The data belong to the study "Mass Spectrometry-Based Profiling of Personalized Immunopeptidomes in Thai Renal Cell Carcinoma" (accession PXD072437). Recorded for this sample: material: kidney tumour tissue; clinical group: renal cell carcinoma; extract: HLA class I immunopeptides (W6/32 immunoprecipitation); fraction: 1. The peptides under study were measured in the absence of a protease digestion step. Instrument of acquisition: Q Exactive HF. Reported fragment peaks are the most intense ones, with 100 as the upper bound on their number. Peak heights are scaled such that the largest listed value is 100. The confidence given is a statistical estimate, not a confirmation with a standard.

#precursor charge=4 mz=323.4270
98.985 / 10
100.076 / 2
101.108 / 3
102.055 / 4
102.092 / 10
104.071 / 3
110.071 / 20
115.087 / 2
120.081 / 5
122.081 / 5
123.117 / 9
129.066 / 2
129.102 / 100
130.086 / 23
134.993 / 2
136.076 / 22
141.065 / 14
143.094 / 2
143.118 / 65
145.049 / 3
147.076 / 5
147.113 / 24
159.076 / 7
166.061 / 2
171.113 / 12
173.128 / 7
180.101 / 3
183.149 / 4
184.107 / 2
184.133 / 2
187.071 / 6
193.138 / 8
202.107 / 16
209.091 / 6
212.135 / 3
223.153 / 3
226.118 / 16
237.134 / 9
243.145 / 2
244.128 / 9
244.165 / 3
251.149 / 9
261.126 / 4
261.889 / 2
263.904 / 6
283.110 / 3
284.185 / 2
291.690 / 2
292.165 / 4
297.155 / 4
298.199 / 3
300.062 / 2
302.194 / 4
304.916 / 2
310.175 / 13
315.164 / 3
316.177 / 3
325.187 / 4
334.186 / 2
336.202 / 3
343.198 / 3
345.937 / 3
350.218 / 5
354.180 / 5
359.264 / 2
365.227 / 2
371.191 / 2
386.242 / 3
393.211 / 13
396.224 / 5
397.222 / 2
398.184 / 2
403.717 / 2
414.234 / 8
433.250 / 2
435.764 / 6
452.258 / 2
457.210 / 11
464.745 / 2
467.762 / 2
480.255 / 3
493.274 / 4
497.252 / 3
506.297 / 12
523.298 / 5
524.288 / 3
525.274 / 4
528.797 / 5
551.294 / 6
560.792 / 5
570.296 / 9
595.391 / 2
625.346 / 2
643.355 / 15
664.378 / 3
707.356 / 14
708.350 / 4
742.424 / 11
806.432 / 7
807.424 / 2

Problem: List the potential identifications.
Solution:
#1 AVADKVHLM(ox)YK: 99%

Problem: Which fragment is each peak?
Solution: y1 147.11, y2 310.18, y3 457.21, y4 570.30, y5 707.36, y5 2+ 354.18, y6 806.43, y6 2+ 403.72, y7 2+ 467.76, y8 2+ 525.27, y9 2+ 560.79, b2 171.11, y1-H2O 129.10, y1-NH3 130.09, y2-H2O 292.17, y2-NH3 2+ 147.08, y3-CH4SO 393.21, y4-CH4SO 506.30, y5-CH4SO 643.36, y6-CH4SO 742.42, y7-CH4SO 2+ 435.76, y8-CH4SO 2+ 493.27, y9-CH4SO 2+ 528.80, a2 143.12, ADK internal 315.16, DKV internal 343.20, VHL internal 350.22, KVH internal 365.23, HLM(ox) internal 398.18, VADK internal 414.23, DKVH internal 480.26, VHLM(ox) internal 497.25, Imm-K 101.11, Imm-H 110.07, Imm-Y 136.08